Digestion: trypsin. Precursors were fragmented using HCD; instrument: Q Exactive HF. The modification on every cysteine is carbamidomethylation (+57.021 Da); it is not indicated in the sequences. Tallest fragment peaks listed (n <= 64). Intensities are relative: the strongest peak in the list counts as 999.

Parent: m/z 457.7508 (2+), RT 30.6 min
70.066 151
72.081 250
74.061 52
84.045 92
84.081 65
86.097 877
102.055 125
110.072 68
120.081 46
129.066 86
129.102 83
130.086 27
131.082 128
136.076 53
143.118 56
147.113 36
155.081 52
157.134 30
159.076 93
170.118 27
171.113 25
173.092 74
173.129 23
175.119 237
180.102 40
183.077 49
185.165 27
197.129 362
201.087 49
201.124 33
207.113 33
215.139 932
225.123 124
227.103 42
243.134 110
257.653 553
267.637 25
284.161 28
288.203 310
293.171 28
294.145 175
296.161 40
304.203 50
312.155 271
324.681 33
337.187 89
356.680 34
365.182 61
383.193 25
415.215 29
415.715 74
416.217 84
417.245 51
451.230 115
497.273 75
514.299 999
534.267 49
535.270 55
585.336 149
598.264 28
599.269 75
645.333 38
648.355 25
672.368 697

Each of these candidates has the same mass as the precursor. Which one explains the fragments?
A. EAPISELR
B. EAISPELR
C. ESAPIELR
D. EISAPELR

D fits best. b and y ions matched in the spectrum: 4 for A, 6 for B, 3 for C and 9 for D.

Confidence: very high, 99%
Labelled peaks: 70.066 -> imm(P); 84.045 -> imm(E-H2O); 86.097 -> imm(L/I); 102.055 -> a1; 131.082 -> internal-SA-CO; 159.076 -> internal-SA; 173.129 -> internal-IS-CO; 175.119 -> y1; 201.124 -> internal-IS; 215.139 -> a2; 225.123 -> b2-H2O; 227.103 -> internal-PE; 243.134 -> b2; 257.653 -> y4++; 288.203 -> y2; 293.171 -> y5++; 312.155 -> b3-H2O; 383.193 -> b4-H2O; 417.245 -> y3; 497.273 -> y4-NH3; 514.299 -> y4; 585.336 -> y5; 672.368 -> y6